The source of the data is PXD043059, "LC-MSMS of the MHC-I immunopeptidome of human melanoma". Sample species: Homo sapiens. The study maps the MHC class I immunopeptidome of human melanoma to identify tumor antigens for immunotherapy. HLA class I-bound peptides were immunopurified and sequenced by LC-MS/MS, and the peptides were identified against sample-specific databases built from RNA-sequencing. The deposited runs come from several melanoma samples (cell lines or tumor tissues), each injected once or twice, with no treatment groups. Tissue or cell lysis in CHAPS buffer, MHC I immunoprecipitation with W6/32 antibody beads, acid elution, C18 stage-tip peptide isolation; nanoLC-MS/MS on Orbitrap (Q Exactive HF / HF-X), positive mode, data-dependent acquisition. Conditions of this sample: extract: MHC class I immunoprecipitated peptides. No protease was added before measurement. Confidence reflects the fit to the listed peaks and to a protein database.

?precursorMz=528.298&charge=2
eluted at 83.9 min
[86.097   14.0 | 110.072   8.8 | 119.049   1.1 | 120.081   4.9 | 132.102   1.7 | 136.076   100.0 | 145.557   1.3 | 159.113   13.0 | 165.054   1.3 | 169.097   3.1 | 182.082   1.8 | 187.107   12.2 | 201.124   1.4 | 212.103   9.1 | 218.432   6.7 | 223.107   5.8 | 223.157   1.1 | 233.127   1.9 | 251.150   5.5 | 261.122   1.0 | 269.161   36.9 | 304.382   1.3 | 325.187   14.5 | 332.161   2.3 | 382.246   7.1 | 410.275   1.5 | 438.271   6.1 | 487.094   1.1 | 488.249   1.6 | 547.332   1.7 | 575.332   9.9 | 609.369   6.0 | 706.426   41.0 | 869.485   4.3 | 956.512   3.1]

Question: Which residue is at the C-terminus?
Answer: Leucine or isoleucine, symbol L/I.

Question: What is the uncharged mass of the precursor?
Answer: The neutral mass is 1054.581 Da, from (m/z − 1.00728) × 2.

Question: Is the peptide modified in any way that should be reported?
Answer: No.

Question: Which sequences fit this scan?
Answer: VSYPNIIHI - very strong

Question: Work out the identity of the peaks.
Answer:
m/z 86.10: Imm-L/I
m/z 110.07: Imm-H
m/z 132.10: y1
m/z 136.08: Imm-Y
m/z 159.11: a2
m/z 169.10: b2-18
m/z 187.11: b2
m/z 212.10: int. PN
m/z 233.13: int. YP-28
m/z 251.15: y2-18
m/z 261.12: int. YP
m/z 269.16: y2
m/z 325.19: int. PNI
m/z 332.16: b3-18
m/z 382.25: y3
m/z 438.27: int. PNII
m/z 488.25: int. YPNI
m/z 575.33: int. PNIIH
m/z 609.37: y5
m/z 706.43: y6
m/z 869.49: y7
m/z 956.51: y8

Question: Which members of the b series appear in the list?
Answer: b2.

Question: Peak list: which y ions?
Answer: y1, y2, y3, y5, y6, y7 and y8.